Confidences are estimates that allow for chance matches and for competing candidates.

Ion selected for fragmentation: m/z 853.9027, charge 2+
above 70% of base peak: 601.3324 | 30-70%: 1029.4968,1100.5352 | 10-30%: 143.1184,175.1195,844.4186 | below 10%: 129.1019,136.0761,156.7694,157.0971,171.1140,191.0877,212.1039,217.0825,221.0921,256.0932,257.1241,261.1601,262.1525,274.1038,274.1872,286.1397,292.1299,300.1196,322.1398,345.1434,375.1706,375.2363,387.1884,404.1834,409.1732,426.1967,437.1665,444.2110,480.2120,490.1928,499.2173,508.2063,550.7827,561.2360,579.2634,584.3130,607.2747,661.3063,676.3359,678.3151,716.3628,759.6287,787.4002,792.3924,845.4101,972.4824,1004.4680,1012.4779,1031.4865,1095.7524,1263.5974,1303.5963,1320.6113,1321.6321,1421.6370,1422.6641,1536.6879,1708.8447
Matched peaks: 175.1195 = y(1); 274.1872 = y(2); 375.2363 = y(3); 601.3324 = y(5); 716.3628 = y(6); 787.4002 = y(7); 844.4186 = y(8); 972.4824 = y(9); 1029.4968 = y(10); 1100.5352 = y(11); 1263.5974 = y(12); 1320.6113 = y(13); 1536.6879 = y(15); 171.1140 = b(2); 286.1397 = b(3); 387.1884 = b(4); 444.2110 = b(5); 607.2747 = b(6); 678.3151 = b(7); 584.3130 = y(5)-NH3; 1012.4779 = y(10)-NH3; 1303.5963 = y(13)-NH3; 426.1967 = b(5)-H2O; 143.1184 = a(2); 217.0825 = DT internal; 221.0921 = GY internal; 256.0932 = DTG-H2O internal; 257.1241 = AGQ internal; 274.1038 = DTG internal; 292.1299 = GYA internal; 322.1398 = TGY internal; 437.1665 = DTGY internal; 136.0761 = immonium Y
Possible peptides: {"AVDTGYAGQGADPETVR": 0.99}
PTMs: none
Elemental formula: C71H111N21O28
Intensity explained: 79%
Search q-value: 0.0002
Order taken from the database: A1-V2, P13-E14

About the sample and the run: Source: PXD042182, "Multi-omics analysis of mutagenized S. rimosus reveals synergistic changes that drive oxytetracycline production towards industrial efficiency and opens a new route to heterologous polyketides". The sample under study is from Streptomyces rimosus subsp. rimosus. Recorded for this sample: material: cells. Digest: trypsin. Spectra were acquired on Q Exactive HF. Fragment peaks have been charge-reduced to 1+ wherever their charge could be determined.